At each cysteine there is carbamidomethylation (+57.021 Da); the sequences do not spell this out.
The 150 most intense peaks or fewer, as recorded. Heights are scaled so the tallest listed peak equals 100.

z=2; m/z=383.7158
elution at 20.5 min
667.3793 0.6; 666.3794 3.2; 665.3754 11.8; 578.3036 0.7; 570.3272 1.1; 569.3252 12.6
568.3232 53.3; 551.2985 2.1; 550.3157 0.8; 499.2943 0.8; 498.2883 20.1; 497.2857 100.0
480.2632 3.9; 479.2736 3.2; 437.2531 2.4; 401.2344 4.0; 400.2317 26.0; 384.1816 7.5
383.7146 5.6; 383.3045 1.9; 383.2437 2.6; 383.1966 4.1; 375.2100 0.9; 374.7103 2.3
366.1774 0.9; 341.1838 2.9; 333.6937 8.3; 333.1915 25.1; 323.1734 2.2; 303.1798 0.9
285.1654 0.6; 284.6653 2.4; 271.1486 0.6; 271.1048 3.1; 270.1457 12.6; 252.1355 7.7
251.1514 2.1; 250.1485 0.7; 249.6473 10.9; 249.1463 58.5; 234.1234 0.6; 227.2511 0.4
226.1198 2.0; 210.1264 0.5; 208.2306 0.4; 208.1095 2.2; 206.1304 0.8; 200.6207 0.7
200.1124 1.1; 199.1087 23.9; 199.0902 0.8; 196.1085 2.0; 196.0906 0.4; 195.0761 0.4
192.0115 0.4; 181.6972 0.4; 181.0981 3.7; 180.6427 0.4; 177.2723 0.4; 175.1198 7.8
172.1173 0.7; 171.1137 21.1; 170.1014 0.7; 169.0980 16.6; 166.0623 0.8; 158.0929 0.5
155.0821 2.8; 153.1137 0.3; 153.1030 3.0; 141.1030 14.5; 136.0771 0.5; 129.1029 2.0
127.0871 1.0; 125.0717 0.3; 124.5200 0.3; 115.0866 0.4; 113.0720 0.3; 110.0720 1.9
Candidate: TPAPPQR
Estimated confidence: 0.99
Chemical formula: C33H55N11O10
Calculated mass: 765.4133 Da
Precursor mass error: +4.8 ppm
From protein: LLGL scribble cell polarity complex component 2 (LLGL2, Q6P1M3)
Residues: 429-435
Assignments: 175.12: y1; 303.18: y2; 400.23: y3; 497.29: y4; 249.15: y4^2+; 568.32: y5; 284.67: y5^2+; 665.38: y6; 333.19: y6^2+; 199.11: b2; 270.15: b3; 158.09: y1-NH3; 479.27: y4-H2O; 480.26: y4-NH3; 551.30: y5-NH3; 181.10: b2-H2O; 252.14: b3-H2O; 171.11: a2; 374.71: prec-H2O^2+; 383.71: prec^2+; 141.10: int(PA-CO); 169.10: int(PA); 226.12: int(PQ); 323.17: int(PPQ); 170.10: int(PA) isotope; 172.12: a2 isotope; 200.11: b2 isotope; 249.65: y4^2+ isotope; 250.15: y4^2+ 2nd isotope; 271.15: b3 isotope; 285.17: y5^2+ isotope; 333.69: y6^2+ isotope; 375.21: prec-H2O^2+ isotope; 401.23: y3 isotope; 498.29: y4 isotope; 499.29: y4 2nd isotope; 569.33: y5 isotope; 570.33: y5 2nd isotope; 666.38: y6 isotope; 667.38: y6 2nd isotope

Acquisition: Origin (species): Homo sapiens. These are HCD spectra.